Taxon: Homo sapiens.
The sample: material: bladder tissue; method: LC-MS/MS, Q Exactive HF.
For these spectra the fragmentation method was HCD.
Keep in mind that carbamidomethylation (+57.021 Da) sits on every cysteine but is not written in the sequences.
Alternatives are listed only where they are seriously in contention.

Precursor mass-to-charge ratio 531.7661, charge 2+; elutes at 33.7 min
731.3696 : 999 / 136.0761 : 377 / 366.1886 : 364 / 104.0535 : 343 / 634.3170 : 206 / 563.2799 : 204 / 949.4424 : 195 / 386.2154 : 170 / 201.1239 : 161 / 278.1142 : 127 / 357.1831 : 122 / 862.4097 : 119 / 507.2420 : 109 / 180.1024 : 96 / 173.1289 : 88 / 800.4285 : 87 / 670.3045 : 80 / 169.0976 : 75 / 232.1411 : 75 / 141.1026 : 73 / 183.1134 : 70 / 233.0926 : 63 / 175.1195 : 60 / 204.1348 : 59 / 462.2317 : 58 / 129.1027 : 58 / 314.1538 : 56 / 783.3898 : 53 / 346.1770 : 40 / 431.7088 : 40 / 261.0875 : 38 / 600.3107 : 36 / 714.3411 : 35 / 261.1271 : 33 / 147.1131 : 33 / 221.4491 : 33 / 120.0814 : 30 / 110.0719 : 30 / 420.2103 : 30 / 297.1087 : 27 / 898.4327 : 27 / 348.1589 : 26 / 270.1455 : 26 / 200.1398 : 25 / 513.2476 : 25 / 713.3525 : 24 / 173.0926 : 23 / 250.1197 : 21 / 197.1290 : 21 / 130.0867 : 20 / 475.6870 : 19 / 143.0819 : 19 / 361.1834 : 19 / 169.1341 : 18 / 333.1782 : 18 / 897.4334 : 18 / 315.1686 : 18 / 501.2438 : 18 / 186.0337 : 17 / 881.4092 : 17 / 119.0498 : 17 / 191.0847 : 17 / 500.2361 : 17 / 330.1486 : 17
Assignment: ISMPATTEGR - 0.99
Chemical formula: C43H75N13O16S; Monoisotopic mass: 1061.5175 Da; Share of listed intensity explained: 63%; Protein: LIM domain kinase 2 (LIMK2, P53671); Protein's organism: Homo sapiens; Precursor neutral mass: 1061.518 Da; Order not fixed by the main ion series: none
Peak assignments:
- 104.0535: imm. M
- 141.1026: internal-PA-CO
- 169.0976: internal-PA
- 173.0926: internal-AT
- 173.1289: a2+
- 175.1195: y1+
- 183.1134: b2-H2O+
- 201.1239: b2+
- 232.1411: y2+
- 270.1455: internal-PAT
- 314.1538: b3-H2O+
- 357.1831: y7-H2O++
- 361.1834: y3+
- 366.1886: y7++
- 431.7088: y8++
- 462.2317: y4+
- 500.2361: internal-PATTE
- 563.2799: y5+
- 634.3170: y6+
- 713.3525: y7-H2O+
- 714.3411: y7-NH3+
- 731.3696: y7+
- 862.4097: y8+
- 949.4424: y9+